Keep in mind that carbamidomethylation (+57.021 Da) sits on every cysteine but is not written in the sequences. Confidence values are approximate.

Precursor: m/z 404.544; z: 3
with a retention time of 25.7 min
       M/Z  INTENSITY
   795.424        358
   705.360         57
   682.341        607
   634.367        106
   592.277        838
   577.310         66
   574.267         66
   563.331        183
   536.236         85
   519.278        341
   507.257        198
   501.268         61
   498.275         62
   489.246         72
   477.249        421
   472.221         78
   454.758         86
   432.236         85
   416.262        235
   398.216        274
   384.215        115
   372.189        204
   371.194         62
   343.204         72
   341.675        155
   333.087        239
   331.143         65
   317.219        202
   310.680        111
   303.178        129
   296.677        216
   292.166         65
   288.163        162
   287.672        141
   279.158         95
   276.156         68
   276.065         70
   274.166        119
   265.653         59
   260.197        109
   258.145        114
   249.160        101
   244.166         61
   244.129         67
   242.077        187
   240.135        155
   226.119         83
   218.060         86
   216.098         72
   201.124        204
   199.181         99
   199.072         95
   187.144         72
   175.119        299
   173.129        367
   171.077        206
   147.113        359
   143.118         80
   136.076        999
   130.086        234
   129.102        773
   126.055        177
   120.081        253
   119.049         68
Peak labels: y_1 +K (147.113) | y_2 +L (260.197) | y_3 +G (317.219) | y_4 +C (477.249) | y_5 +D (592.277) | y_6 +L (705.360) | b_2 +YK (292.166) | b_4 +NT (507.257) | y_1-18 (129.102) | y_1-17 (130.086) | y_5-18 (574.267) | b_4-18 (489.246) | int CGL (331.143) | int DCG (333.087) | imm(Y) (136.076)
Possible identities:
* YKNTLDCGLK (prob. 99%)
Chemical formula: C52H86N14O17S
Calculated mass: 1210.6016 Da
Bonds covered: 7 of 9
Neutral mass: 1210.610 Da
Stretches of unproven order: Y1-K2, N3-T4

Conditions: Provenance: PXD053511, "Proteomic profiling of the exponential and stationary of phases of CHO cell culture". Sample origin: Cricetulus griseus. Sample details: strain: CHO-K1GS (non-antibody producing); material: cell pellet; medium: CD FortiCHO with 4 mM L-glutamine; treatment: cycloheximide before harvest; dose: 100 µg/ml for 5 min; time: 96 h (exponential phase). Proteolytic enzyme: trypsin. MS instrument: Orbitrap Eclipse | fragmentation: HCD.